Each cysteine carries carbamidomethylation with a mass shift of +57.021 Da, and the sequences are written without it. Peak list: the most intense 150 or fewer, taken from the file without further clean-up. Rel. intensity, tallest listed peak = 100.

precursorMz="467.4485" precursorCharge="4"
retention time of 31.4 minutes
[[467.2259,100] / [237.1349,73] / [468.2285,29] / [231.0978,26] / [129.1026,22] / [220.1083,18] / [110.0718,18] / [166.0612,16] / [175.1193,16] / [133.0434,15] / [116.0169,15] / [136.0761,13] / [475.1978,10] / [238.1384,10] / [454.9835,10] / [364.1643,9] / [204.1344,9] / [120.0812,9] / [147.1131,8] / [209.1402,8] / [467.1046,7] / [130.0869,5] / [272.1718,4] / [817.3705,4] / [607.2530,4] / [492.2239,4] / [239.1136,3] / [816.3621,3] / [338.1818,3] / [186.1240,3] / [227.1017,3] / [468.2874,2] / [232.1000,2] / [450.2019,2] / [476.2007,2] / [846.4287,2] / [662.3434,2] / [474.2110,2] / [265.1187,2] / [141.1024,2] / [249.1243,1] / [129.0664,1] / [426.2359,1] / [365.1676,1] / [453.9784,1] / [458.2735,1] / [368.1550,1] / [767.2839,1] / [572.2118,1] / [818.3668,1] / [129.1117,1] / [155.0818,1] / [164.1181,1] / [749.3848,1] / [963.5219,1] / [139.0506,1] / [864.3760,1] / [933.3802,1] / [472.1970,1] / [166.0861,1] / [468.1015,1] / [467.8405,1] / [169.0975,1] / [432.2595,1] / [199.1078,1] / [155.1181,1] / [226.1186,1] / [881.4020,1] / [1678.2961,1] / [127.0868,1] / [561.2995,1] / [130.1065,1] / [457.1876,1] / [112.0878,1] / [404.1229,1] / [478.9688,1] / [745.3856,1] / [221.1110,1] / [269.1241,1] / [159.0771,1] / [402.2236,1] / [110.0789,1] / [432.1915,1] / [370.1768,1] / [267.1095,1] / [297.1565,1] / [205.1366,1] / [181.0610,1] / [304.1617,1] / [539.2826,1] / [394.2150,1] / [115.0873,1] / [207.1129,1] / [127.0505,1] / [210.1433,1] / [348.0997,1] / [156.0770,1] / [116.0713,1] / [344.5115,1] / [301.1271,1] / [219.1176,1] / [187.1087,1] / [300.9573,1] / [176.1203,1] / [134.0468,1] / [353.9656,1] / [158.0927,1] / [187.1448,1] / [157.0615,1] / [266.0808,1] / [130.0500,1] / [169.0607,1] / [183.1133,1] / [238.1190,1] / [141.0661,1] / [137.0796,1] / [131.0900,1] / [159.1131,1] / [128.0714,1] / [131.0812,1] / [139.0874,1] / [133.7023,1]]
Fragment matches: 147.1131 y1 | 204.1344 y2 | 364.1643 y3 | 492.2239 y4 | 607.2530 y5 | 767.2839 y6 | 237.1349 b2 | 338.1818 b3 | 129.1026 y1-H2O | 130.0869 y1-NH3 | 186.1240 y2-H2O | 187.1087 y2-NH3 | 474.2110 y4-H2O | 475.1978 y4-NH3 | 662.3434 b6-H2O | 209.1402 a2 | 131.0812 internal TG-CO | 141.0661 internal TG-H2O | 159.0771 internal TG | 239.1136 internal HT | 404.1229 internal CDQ | 110.0718 immonium H | 112.0878 immonium R-NH3 | 133.0434 immonium C(cam) | 136.0761 immonium Y | 131.0900 y1-NH3 isotope | 134.0468 immonium C(cam) isotope | 137.0796 immonium Y isotope | 205.1366 y2 isotope | 210.1433 a2 isotope | 238.1384 b2 isotope | 365.1676 y3 isotope | 476.2007 y4-NH3 isotope
Call: VHTGERPYCCDQCGK
Estimated confidence: 0.99
Alternative assignments: -
Mods: only the fixed ones
Elemental formula: C74H115N25O26S3
Monoisotopic mass: 1865.7607 Da
Bond coverage: 8 of 14
Protein: GDNF-inducible zinc finger protein 1 (GZF1, Q9H116)
Protein positions: 540-554
Neutral mass: 1865.765 Da
Residues the ladder does not order: V1-H2, G4-C9

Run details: Sample origin: Homo sapiens. Enzyme used for proteolysis: trypsin. Fragmentation technique: HCD.